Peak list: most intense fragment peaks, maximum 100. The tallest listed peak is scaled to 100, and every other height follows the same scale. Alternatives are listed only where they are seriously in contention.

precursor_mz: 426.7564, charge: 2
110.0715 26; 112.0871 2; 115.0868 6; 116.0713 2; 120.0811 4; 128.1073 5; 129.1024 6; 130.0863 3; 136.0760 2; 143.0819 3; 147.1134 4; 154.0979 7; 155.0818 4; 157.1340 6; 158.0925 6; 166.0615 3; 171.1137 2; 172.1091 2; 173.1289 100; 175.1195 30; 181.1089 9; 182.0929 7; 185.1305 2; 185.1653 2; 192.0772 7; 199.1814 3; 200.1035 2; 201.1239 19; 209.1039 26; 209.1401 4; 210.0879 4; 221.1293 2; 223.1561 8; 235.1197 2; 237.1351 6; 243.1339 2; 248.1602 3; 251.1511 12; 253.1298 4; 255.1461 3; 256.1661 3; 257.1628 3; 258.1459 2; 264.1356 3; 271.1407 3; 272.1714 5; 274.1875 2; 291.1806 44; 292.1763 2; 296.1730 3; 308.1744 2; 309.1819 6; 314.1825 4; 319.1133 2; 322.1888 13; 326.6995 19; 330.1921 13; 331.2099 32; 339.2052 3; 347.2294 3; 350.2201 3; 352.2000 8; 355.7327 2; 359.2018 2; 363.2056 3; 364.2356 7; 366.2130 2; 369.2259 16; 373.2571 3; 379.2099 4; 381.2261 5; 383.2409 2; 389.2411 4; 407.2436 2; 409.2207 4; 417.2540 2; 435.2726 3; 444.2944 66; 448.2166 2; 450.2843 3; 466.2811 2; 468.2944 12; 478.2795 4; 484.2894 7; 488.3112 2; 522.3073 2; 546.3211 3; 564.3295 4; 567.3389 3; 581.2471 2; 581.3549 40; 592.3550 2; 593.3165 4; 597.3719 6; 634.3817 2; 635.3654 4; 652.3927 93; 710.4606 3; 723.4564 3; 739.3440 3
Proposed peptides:
1. SIAHLGVR (very high)
Modifications: none
Error: +0.6 ppm
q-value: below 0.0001
Protein: Uncharacterized protein Rv0036c (Rv0036c, P9WM91)
Residues: 162-169
Stretches of unproven order: none
Peaks accounted for:
- 110.07: imm(H)
- 112.09: imm(R-NH3)
- 157.13: internal IA-CO
- 158.09: y1-NH3
- 171.11: internal LG
- 173.13: a2
- 175.12: y1
- 181.11: internal AH-CO
- 185.13: internal IA
- 201.12: b2
- 209.10: internal AH
- 223.16: internal HL-CO
- 251.15: internal HL
- 257.16: y2-NH3
- 274.19: y2
- 291.18: y5++
- 308.17: internal HLG
- 314.18: y3-NH3
- 322.19: internal IAH
- 326.70: y6++
- 331.21: y3
- 379.21: internal AHLG
- 381.23: a4
- 383.24: y7++
- 407.24: internal HLGV
- 409.22: b4
- 435.27: internal IAHL
- 444.29: y4
- 522.31: b5
- 564.33: y5-NH3
- 581.35: y5
- 635.37: y6-NH3
- 652.39: y6
Further peaks fit a co-eluting peptide: AALIHVTK [z=2] - b2 143.08, y1 147.11, y2 248.16, b3 256.17, y3 347.23, y4 484.29, y5 597.37, y6 710.46

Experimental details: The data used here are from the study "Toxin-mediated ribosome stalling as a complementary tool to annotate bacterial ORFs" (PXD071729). Origin (species): Mycobacterium tuberculosis H37Rv. The study uses induction of the ribosome-stalling toxin VapC4 in Mycobacterium tuberculosis to find newly synthesized proteins and help annotate open reading frames. A vapC4 expression plasmid was induced (or not) with anhydrotetracycline in a parental strain and a vapBC4 deletion strain, and nascent proteins were labelled and enriched. Enzyme used for proteolysis: trypsin. Run on Orbitrap Eclipse.